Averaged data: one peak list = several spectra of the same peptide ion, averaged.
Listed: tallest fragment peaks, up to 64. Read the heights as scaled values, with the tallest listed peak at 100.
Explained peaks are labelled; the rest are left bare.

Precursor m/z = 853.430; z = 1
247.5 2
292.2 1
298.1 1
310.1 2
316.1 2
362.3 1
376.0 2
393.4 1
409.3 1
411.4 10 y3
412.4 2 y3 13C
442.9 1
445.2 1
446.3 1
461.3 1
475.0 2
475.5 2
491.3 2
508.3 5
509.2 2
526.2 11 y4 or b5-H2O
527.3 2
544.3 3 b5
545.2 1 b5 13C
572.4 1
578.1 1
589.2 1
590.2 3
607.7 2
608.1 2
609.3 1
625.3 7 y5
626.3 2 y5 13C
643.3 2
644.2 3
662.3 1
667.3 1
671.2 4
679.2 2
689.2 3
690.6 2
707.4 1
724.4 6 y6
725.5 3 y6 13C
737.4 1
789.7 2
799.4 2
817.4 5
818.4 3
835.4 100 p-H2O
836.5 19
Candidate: EVVDTYK (99%)
Elemental formula: C38H60N8O14
Calculated mass: 852.4229 Da
Share of listed intensity explained: 61%
Taxon: Escherichia coli
Residues whose order the peaks leave open: V3-D4, Y6-K7

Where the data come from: organism=Escherichia coli. Fragmentation = CID. MS2 resolution: low (0.5 m/z tolerance).